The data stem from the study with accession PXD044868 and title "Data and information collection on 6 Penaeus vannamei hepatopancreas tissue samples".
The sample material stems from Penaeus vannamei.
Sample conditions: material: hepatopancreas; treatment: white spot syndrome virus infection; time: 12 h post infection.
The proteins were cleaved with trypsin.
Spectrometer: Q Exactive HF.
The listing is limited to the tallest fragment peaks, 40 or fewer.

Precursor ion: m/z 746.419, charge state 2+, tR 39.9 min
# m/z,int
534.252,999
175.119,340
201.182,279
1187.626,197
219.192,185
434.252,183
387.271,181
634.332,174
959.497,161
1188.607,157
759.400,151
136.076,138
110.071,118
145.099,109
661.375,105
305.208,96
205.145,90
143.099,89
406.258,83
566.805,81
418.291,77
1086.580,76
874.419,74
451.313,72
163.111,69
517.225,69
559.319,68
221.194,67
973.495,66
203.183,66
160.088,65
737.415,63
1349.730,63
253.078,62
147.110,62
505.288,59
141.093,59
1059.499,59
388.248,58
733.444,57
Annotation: 175.119 [y1]; 387.271 [y3]; 406.258 [b1]; 559.319 [y5]; 733.444 [b4]; 737.415 [p-H2O++]; 759.400 [y7]; 874.419 [y8]; 973.495 [y9]; 1086.580 [y10]
Leading candidate: (itraq8)-TLVDAEGDVLR (prob. 0.99)
Modifications: an iTRAQ 8-plex tag on the N-terminus; Chemical formula: C57[13C]7H110N17[15N]O22; Intensity explained: 22%; Backbone bonds with an ion: 7 of 10; Source protein: Probable methylmalonate-semialdehyde/malonate-semialdehyde dehydrogenase [acylating], mitochondrial (C7M84_007473, A0A423TC54); Residues: 155-165; Species: Penaeus vannamei; Measured neutral mass: 1490.823 Da